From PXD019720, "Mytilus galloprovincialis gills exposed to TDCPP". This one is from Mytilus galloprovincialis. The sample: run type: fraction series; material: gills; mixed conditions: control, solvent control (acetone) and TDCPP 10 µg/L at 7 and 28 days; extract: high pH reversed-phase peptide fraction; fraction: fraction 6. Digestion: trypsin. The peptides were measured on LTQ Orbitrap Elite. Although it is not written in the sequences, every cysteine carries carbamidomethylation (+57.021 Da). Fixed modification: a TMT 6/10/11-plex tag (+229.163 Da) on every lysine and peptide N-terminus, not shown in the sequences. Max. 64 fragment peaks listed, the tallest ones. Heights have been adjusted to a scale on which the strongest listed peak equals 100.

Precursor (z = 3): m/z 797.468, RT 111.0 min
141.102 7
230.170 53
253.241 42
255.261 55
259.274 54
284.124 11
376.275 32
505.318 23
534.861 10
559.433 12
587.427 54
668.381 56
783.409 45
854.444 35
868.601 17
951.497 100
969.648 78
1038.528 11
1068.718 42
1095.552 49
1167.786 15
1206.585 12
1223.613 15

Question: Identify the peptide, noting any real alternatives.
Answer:
1. KPIATVVQGSPADYEK: 0.99

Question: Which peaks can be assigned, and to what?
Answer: 376.275 is y1, 505.318 is y2, 668.381 is y3, 783.409 is y4, 854.444 is y5, 951.497 is y6, 1038.528 is y7, 1095.552 is y8, 1223.613 is y9, 587.427 is b1, 868.601 is b4, 969.648 is b5, 1068.718 is b6, 534.861 is b6^2+, 1167.786 is b7, 1206.585 is y9-17, 559.433 is a1, 284.124 is int(PAD), 230.170 is cleaved tag